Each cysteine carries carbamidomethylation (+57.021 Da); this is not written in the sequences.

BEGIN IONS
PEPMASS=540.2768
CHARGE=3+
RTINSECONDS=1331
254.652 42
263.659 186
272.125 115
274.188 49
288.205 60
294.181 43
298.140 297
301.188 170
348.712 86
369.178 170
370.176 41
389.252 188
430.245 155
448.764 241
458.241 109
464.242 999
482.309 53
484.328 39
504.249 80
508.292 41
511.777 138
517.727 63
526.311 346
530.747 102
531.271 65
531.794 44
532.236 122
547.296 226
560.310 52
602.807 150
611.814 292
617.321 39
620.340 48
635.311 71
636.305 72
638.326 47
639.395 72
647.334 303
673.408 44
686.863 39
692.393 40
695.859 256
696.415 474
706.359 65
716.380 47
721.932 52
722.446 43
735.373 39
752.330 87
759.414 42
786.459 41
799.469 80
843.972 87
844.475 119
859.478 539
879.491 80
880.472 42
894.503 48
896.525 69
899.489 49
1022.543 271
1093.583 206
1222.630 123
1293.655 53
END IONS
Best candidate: EVPAEAYYGIHTLR
Conf.: high, 99%
Modifications: none
Elemental formula: C74H111N19O22
Calculated monoisotopic mass: 1617.8151 Da
Order not fixed by the main ion series: E1-V2, L13-R14
Matched peaks: y4-H2O^2 (254.652), y4^2 (263.659), internal-AEA (272.125), y2 (288.205), internal-PAE (298.140), y6^2 (348.712), internal-PAEA (369.178), y3 (389.252), y7^2 (430.245), y12^3 (464.242), y8^2 (511.777), y4 (526.311), y9^2 (547.296), y10-H2O^2 (602.807), y10^2 (611.814), y11-H2O^2 (638.326), y5 (639.395), y11^2 (647.334), y12-H2O^2 (686.863), y12^2 (695.859), y6 (696.415), y7 (859.478), y8 (1022.543), y9 (1093.583), y10 (1222.630), y11 (1293.655)

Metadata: enzyme=trypsin. The instrument was Orbitrap Exploris 480, and the fragmentation method was HCD.